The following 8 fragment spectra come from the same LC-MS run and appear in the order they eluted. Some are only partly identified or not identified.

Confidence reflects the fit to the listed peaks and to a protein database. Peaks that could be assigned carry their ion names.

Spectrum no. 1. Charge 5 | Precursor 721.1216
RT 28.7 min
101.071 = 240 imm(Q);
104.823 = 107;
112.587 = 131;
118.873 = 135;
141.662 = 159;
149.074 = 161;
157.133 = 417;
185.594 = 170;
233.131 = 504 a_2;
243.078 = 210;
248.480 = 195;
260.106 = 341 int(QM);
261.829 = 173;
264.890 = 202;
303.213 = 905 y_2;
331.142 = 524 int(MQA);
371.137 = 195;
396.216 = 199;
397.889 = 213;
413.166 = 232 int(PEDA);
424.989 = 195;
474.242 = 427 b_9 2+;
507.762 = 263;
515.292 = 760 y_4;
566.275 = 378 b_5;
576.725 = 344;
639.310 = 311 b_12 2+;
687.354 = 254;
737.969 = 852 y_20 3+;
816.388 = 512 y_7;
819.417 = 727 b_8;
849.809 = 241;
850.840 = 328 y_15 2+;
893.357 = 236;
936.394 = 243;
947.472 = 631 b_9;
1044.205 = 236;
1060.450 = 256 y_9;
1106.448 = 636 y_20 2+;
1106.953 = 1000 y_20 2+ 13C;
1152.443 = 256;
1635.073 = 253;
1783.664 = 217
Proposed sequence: M(ox)LPHAPGVQMQAIPEDAVHEDSGDEDGEDPDKR
Confidence: 0.90
Other contenders: none
Matched intensity: 64%; Measured neutral mass: 3600.572 Da

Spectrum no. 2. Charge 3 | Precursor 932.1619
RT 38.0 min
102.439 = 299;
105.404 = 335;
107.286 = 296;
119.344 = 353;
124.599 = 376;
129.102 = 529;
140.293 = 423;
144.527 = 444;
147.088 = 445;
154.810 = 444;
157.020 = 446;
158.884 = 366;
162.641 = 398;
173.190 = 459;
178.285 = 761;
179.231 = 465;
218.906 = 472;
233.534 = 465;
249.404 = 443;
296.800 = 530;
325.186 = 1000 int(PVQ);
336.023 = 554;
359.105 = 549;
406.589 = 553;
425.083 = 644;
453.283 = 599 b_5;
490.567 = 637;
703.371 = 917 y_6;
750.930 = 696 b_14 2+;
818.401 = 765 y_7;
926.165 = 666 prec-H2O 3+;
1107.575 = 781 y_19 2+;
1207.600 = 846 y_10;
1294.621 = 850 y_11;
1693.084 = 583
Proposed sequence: KAGPVQVLIVKDDHSFELDETALNR
Confidence: 0.90
Other contenders: none
Matched intensity: 37%; Measured neutral mass: 2793.464 Da

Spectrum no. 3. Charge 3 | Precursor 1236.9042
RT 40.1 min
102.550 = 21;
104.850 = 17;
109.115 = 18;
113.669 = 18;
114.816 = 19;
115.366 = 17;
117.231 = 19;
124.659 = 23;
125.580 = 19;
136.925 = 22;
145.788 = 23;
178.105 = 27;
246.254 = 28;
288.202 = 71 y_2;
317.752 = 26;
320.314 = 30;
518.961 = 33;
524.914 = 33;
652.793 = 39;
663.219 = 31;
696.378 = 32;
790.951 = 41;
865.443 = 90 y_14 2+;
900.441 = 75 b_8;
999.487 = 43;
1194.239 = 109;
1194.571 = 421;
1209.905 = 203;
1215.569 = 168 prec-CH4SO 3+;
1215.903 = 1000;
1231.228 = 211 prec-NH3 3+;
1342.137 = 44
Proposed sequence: ELRETVGDLEAM(ox)NEM(ox)NDELQENARETELELR
Confidence: 0.60
Other contenders: none
Measured neutral mass: 3707.691 Da

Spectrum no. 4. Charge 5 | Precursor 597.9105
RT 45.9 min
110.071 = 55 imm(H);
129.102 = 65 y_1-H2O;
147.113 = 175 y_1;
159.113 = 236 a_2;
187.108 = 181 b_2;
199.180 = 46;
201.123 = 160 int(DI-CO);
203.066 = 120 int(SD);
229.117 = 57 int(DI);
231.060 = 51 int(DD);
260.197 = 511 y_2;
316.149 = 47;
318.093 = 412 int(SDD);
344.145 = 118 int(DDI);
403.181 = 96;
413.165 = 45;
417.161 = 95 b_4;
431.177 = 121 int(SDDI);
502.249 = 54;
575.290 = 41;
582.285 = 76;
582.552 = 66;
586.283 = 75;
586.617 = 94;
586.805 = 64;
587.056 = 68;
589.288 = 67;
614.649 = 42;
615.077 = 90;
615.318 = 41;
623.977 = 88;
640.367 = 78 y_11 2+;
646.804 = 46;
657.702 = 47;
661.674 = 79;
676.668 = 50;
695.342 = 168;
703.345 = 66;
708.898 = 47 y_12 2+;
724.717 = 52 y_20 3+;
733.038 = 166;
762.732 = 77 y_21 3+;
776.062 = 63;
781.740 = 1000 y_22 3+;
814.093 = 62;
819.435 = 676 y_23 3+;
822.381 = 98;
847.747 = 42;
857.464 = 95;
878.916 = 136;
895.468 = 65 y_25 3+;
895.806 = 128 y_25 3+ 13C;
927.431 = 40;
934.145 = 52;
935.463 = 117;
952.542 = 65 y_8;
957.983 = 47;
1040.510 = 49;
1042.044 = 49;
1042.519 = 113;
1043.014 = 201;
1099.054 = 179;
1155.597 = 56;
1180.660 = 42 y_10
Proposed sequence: VSDDILGNSDRPGSGVHVEVHDLLVDIK
Confidence: 0.90
Other contenders: none
Matched intensity: 60%; Measured neutral mass: 2984.516 Da

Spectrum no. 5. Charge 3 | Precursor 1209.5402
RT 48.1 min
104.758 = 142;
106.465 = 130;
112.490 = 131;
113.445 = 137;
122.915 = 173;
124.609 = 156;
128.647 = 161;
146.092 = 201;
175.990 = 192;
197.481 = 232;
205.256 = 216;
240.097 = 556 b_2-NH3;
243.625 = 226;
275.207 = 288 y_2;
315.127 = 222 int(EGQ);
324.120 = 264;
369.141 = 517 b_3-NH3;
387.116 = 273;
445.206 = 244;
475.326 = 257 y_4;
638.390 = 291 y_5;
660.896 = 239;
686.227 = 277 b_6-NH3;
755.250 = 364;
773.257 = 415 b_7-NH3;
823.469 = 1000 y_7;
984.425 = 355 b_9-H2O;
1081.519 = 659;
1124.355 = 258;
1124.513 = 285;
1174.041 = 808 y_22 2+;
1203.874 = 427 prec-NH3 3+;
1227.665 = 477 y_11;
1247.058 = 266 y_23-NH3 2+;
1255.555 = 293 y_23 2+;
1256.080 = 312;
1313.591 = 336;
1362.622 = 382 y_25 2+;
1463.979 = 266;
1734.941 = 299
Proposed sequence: QQESDDSLVDYGEGGEGQFNEDGSFIGQYTVKK
Confidence: 0.90
Other contenders: none
Matched intensity: 54%; Measured neutral mass: 3625.599 Da

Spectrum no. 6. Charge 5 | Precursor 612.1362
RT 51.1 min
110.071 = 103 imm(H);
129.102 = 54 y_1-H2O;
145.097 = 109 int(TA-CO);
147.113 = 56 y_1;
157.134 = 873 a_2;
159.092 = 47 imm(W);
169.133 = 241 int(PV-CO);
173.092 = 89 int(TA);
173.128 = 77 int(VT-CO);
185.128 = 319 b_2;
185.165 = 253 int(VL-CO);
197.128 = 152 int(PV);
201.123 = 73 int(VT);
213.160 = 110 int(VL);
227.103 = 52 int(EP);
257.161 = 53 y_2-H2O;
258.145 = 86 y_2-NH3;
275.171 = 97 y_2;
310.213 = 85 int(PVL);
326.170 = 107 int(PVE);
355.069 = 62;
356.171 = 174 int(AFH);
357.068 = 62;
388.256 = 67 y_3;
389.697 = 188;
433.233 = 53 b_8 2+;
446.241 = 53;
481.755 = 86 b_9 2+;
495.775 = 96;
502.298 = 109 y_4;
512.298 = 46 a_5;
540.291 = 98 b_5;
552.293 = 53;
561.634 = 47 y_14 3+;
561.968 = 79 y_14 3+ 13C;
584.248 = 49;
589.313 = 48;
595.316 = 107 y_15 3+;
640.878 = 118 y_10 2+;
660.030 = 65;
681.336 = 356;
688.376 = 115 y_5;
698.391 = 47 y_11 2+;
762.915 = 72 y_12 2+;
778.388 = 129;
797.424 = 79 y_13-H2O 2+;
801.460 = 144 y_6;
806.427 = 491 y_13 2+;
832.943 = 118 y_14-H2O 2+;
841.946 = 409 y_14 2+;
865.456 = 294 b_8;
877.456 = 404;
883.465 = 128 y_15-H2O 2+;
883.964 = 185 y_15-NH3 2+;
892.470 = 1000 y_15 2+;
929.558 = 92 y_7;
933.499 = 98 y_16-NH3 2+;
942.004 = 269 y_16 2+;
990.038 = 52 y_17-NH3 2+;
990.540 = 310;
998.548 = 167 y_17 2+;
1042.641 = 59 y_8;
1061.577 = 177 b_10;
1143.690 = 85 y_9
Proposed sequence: ALAFHPVEPVLVTASEDHTLKLWNLQK
Confidence: 0.99
Other contenders: none
Matched intensity: 81%; Measured neutral mass: 3055.645 Da

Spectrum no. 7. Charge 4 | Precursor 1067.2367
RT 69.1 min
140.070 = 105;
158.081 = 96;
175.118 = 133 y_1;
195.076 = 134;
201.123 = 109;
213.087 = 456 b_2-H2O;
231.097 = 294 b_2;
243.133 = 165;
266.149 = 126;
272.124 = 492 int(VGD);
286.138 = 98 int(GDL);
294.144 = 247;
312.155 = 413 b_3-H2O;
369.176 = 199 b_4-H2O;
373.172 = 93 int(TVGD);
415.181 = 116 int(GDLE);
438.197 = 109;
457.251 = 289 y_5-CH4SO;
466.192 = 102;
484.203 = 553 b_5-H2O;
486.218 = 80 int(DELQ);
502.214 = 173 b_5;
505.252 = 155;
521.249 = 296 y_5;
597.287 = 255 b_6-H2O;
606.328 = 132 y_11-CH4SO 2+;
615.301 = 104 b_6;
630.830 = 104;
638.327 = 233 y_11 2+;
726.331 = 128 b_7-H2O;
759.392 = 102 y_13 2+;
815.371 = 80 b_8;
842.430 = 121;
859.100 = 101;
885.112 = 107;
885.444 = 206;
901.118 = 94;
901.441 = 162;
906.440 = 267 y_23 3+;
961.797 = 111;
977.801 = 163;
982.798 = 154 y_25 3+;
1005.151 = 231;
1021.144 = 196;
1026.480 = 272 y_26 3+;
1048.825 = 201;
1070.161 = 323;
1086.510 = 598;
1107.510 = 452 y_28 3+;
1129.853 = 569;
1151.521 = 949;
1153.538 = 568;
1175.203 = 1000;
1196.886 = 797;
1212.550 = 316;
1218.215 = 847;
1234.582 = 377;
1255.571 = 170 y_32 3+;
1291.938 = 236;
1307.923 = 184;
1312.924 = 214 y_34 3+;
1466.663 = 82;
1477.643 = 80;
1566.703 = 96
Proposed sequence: ETVGDLEAMNEMNDELQENARETELELREQLDM(ox)AGAR
Confidence: 0.90
Other contenders: none
Matched intensity: 38%; Measured neutral mass: 4264.918 Da

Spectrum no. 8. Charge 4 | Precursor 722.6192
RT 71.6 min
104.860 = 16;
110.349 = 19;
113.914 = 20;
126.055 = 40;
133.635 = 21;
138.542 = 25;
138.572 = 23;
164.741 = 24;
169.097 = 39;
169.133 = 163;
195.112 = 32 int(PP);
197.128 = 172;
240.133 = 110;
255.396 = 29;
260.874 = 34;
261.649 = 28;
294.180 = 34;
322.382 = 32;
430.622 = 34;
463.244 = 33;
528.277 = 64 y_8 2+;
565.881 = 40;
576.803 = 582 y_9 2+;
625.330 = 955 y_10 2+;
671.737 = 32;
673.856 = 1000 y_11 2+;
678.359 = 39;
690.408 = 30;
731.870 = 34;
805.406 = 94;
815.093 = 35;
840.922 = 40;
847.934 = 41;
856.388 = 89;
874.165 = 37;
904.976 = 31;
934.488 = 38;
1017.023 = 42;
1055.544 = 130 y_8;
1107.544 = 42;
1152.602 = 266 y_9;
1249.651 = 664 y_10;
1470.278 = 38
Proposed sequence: SQGNDILC(cam)LSLPDKPPPQPQQWNVR
Confidence: 0.60
Other contenders: none
Measured neutral mass: 2886.448 Da

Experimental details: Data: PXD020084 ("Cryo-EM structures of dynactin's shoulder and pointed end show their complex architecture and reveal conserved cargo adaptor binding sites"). The analysed material came from Homo sapiens. Structural study of the dynactin complex combining cryo-EM with crosslinking mass spectrometry to build models of the shoulder and pointed end. Purified dynactin was crosslinked with BS3, digested, and crosslinked peptides were enriched by strong cation exchange and size exclusion chromatography fractionation before LC-MS/MS; crosslinks support subunit assignment. Conditions of this sample: run type: fraction series; material: purified dynactin complex from brain; treatment: BS3 crosslinking; dose: 1.5 mM BS3; time: 2 hours crosslinking at 4 °C; extract: peptide size exclusion crosslink enrichment; fraction: SEC fraction 9. Enzyme: trypsin. The measurements were made on Orbitrap Fusion Lumos.